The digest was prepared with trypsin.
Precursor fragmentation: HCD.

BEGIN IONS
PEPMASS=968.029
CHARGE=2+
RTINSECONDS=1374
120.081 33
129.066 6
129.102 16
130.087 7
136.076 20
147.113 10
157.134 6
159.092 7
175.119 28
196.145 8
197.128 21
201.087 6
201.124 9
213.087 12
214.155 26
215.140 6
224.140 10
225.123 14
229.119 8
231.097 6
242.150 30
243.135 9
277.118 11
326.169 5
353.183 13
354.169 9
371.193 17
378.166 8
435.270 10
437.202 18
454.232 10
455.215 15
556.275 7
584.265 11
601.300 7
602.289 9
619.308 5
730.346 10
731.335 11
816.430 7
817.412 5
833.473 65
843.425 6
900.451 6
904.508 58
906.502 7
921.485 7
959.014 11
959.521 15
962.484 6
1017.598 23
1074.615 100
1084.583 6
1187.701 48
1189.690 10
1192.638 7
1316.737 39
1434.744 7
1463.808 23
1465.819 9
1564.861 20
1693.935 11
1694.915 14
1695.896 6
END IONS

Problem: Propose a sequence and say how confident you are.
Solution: QLETFELGLAPMAVFLR
Confidence: 99%
Close rivals: n/a

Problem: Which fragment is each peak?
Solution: 1074.615: y10 | 833.473: y7 | 904.508: y8 | 1187.701: y11 | 1316.737: y12 | 120.081: Imm-F | 242.150: b2 | 175.119: y1 | 214.155: a2 | 1463.808: y13 | 1017.598: y9 | 1564.861: y14 | 371.193: b3 | 959.521: parent-H2O(2+) 13C | 455.215: b4-NH3 | 225.123: b2-NH3 | 353.183: b3-H2O | 213.087: int ET-H2O | 959.014: parent-H2O(2+) | 277.118: int FE | 730.346: b6-H2O | 435.270: y3 | 224.140: b2-H2O | 454.232: b4-H2O | 243.135: int LE | 354.169: b3-NH3 | 378.166: int ETF | 601.300: b5-H2O | 843.425: b7-H2O | 900.451: b8-H2O | 231.097: int ET | 215.140: int LE-CO | 619.308: b5

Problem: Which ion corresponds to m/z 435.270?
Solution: The ion y3 gives the peak at m/z 435.270; it corresponds to the last 3 residues (FLR), charge 1+.

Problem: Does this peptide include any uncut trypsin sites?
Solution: Missed sites: 0.

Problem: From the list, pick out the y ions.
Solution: y1, y3, y7, y8, y9, y10, y11, y12, y13 and y14.

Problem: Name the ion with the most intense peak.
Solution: m/z 1074.615 is identified as y10, representing the last 10 residues (GLAPMAVFLR), charge 1+.